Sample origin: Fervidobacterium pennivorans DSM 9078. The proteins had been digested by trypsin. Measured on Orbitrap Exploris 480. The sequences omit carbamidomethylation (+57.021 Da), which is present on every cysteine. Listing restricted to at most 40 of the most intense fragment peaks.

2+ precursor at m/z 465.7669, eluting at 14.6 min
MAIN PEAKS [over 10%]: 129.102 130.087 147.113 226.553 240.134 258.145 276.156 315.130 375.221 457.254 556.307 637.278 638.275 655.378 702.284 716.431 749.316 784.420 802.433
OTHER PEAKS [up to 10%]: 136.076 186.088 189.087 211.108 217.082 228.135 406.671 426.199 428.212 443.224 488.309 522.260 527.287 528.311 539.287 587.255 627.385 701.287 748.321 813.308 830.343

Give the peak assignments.
147.113 is y1; 276.156 is y2; 375.221 is y3; 488.309 is y4; 802.433 is y7; 443.224 is b4; 556.307 is b5; 655.378 is b6; 784.420 is b7; 129.102 is y1-18; 130.087 is y1-17; 258.145 is y2-18; 426.199 is b4-17; 539.287 is b5-17; 528.311 is a5; 627.385 is a6; 457.254 is parent-17^2; 186.088 is GQ internal; 315.130 is GQE internal; 428.212 is GQEL internal

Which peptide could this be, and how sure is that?
KGQELVEK
Est. probability: 99%
Runners-up: none in contention